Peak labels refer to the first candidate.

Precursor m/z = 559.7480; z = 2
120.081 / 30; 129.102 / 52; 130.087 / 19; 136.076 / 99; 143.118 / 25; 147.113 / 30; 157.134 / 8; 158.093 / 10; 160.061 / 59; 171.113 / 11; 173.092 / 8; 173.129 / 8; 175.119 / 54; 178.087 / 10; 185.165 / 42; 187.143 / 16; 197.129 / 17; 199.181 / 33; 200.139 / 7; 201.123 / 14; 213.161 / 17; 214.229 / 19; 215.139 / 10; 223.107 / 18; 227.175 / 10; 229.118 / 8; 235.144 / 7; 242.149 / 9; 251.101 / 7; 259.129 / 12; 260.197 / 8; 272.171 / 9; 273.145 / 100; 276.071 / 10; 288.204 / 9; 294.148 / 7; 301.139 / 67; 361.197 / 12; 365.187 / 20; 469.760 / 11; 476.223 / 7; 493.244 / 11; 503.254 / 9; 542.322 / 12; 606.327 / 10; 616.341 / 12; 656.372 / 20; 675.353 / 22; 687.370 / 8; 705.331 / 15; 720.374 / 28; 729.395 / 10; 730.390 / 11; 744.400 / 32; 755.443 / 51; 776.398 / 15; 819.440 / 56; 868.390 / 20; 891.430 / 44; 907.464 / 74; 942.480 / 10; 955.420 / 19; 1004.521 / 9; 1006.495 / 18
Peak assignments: 175.119: y1 | 361.197: y2 | 705.331: y5 | 868.390: y6 | 955.420: y7 | 251.101: b2 | 158.093: y1-NH3 | 223.107: a2 | 136.076: imm(Y)
Putative peptide: YSYNTEWR
Assignment confidence: 99%
Competing matches: none
Modified residues: none; Formula: C51H67N13O16; Intensity explained: 18%; Cleavages seen: 5 of 7; Organism: Mus musculus; Precursor neutral mass: 1117.481 Da; Stretches of unproven order: N4-E6

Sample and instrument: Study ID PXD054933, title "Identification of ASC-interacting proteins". Derived from Mus musculus. Sample details: material: bone marrow-derived macrophages; genotype: wild type; treatment: LPS plus ATP; dose: LPS 500 ng/mL, ATP 5 mM; extract: anti-ASC immunoprecipitation. Protein digestion was performed with trypsin. Fragment spectra were generated by HCD and measured on Q Exactive HF.